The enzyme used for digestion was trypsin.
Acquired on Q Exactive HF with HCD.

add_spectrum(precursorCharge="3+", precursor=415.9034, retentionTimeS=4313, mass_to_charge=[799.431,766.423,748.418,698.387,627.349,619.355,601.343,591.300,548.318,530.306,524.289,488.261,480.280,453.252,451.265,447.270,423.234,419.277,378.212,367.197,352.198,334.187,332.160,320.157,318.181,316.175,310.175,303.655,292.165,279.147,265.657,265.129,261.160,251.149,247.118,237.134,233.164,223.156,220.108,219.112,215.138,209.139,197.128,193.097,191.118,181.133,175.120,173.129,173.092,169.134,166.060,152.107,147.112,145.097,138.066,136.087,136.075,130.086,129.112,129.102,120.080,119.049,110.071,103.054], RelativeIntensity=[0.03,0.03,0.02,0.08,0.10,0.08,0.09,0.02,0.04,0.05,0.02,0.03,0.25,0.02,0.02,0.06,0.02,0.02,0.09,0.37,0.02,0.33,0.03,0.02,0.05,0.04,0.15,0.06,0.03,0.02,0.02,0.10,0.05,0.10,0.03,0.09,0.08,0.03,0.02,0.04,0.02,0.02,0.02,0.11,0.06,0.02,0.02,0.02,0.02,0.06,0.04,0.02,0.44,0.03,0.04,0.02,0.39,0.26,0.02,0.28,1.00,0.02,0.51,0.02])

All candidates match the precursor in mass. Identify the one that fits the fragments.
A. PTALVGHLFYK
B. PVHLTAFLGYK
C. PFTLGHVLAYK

Answer B: PVHLTAFLGYK. Matches among the b and y ions: 2 for A, 13 for B and 2 for C.

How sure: high
Peak annotations: Imm-H at 110.071, Imm-F at 120.080, y1-H2O at 129.102, y1-NH3 at 130.086, Imm-Y at 136.075, int. TA-CO at 145.097, y1 at 147.112, a2 at 169.134, int. TA at 173.092, int. AF-CO at 191.118, b2 at 197.128, int. VH-CO at 209.139, int. LT at 215.138, int. AF at 219.112, int. HL-CO at 223.156, int. FL-CO at 233.164, int. VH at 237.134, int. HL at 251.149, int. FL at 261.160, b5-H2O(2+) at 265.657, y2-H2O at 292.165, y2 at 310.175, b3-H2O at 316.175, int. FLG at 318.181, int. TAF at 320.157, b3 at 334.187, int. HLT at 352.198, y3 at 367.197, a4 at 419.277, int. HLTA at 423.234, b4 at 447.270, int. VHLT at 451.265, y4 at 480.280, b5-H2O at 530.306, b5 at 548.318, b6-H2O at 601.343, b6 at 619.355, y5 at 627.349, y6 at 698.387, b7-H2O at 748.418, b7 at 766.423, y7 at 799.431